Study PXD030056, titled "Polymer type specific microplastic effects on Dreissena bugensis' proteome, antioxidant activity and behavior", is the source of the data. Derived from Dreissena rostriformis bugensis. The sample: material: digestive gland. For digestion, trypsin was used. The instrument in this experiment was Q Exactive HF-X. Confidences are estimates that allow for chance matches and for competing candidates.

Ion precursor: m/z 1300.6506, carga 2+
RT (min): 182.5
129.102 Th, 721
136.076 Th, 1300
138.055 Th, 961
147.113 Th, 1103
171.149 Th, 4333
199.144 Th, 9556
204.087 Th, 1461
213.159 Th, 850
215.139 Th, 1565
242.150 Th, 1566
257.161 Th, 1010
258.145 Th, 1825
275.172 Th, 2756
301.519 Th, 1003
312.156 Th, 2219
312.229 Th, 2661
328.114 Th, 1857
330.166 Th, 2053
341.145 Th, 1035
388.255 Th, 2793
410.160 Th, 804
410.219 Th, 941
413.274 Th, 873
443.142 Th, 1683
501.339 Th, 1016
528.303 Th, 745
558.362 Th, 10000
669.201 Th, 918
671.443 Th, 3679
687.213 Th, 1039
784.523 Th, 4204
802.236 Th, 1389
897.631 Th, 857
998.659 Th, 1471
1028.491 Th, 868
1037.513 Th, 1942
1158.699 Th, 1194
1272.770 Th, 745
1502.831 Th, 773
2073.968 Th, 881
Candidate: VVLTDPDDDEDDLC(cam)TILIGLLQK
Confidence: very high
Could also be: none found
PTMs: carbamidomethylation on C14
Formula: C112H186N26O42S
Mass error: -2.8 ppm
Matched intensity: 81%
Bond coverage: 13 of 22
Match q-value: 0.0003
Annotation:
129.102 Th, 721 <y1-H2O>
136.076 Th, 1300 <?>
138.055 Th, 961 <?>
147.113 Th, 1103 <y1>
171.149 Th, 4333 <a2>
199.144 Th, 9556 <b2>
204.087 Th, 1461 <?>
213.159 Th, 850 <int(VL)>
215.139 Th, 1565 <int(LT)>
242.150 Th, 1566 <int(LQ)>
257.161 Th, 1010 <y2-H2O>
258.145 Th, 1825 <y2-NH3>
275.172 Th, 2756 <y2>
301.519 Th, 1003 <?>
312.156 Th, 2219 <int(LTD-H2O)>
312.229 Th, 2661 <b3>
328.114 Th, 1857 <int(DPD)>
330.166 Th, 2053 <int(LTD)>
341.145 Th, 1035 <?>
388.255 Th, 2793 <y3>
410.160 Th, 804 <?>
410.219 Th, 941 <?>
413.274 Th, 873 <b4>
443.142 Th, 1683 <int(DPDD)>
501.339 Th, 1016 <y4>
528.303 Th, 745 <b5>
558.362 Th, 10000 <y5>
669.201 Th, 918 <?>
671.443 Th, 3679 <y6>
687.213 Th, 1039 <int(PDDDED)>
784.523 Th, 4204 <y7>
802.236 Th, 1389 <?>
897.631 Th, 857 <?>
998.659 Th, 1471 <y9>
1028.491 Th, 868 <y18-NH3++>
1037.513 Th, 1942 <?>
1158.699 Th, 1194 <y10>
1272.770 Th, 745 <?>
1502.831 Th, 773 <?>
2073.968 Th, 881 <?>